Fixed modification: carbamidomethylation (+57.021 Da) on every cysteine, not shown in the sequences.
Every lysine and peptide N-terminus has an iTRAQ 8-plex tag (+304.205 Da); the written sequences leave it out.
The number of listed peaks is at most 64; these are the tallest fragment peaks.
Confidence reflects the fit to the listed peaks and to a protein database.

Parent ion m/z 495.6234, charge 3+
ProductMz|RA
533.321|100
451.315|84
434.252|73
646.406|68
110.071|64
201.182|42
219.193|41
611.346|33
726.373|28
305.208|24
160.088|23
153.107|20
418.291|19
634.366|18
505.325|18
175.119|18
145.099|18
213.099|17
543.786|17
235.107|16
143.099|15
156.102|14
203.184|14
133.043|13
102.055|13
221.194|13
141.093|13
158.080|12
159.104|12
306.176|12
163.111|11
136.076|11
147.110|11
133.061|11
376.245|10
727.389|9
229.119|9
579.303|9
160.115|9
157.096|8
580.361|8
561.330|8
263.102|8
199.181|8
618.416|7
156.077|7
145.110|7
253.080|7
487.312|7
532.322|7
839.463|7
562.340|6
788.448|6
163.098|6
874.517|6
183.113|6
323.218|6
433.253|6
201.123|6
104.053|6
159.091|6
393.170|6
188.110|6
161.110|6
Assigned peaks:
m/z 451.315: y1 +K
m/z 611.346: y2 +C
m/z 306.176: y2²⁺
m/z 726.373: y3 +D
m/z 839.463: y4 +L
m/z 434.252: b1 +E
m/z 533.321: b2 +V
m/z 646.406: b3 +L
m/z 874.517: b5 +LD
m/z 505.325: a2
m/z 618.416: a3
m/z 102.055: imm E
m/z 133.043: imm C(cam)
Best hit: EVLLDCK
P(correct): 98%
Also possible: nothing close
Calculated monoisotopic mass: 1483.8530 Da
Precursor mass error: -3.1 ppm
Matched intensity: 41%
Backbone bonds with an ion: 6 of 6
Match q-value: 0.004
Protein: Aminopeptidase (C7M84_007121, A0A3R7P3F9)
Residues: 512-518
Species: Penaeus vannamei
Neutral mass: 1483.848 Da
Order taken from the database: none

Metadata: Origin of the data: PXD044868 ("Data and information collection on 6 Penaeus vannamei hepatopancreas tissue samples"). Species: Penaeus vannamei. Conditions of this sample: material: hepatopancreas; treatment: white spot syndrome virus infection; time: 12 h post infection. The protease here was trypsin. The experiment used Q Exactive HF as its mass spectrometer.